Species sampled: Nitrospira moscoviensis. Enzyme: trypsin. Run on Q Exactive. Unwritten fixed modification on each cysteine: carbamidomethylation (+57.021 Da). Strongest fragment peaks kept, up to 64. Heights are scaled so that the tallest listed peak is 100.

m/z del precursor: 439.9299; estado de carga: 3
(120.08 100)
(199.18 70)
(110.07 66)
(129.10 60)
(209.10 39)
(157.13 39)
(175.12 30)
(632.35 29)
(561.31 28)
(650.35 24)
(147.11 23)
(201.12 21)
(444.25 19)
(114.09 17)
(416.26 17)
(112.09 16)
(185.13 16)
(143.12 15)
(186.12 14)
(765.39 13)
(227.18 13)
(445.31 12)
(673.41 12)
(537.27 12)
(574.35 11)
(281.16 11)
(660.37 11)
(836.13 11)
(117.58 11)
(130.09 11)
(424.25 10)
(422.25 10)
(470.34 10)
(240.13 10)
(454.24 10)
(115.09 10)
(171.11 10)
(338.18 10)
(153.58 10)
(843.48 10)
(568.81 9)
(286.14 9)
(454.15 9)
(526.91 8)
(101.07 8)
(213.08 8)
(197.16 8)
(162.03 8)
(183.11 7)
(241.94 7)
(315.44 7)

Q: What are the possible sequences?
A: LILASM[+15.9949]VEGIKK, probability 99%

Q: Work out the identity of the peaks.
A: y1-18 = 129.10; y1-17 = 130.09; y1 = 147.11; a2 = 199.18; b2 = 227.18; y8-64^2 = 422.25; y4 = 445.31; y8^2 = 454.24; y5 = 574.35; y6 = 673.41; y8-64 = 843.48

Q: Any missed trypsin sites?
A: 1 altogether: after K11.

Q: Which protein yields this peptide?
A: Phosphoribosylformylglycinamidine synthase subunit PurQ (purQ, A0A0K2G9V6), residues 219 to 230.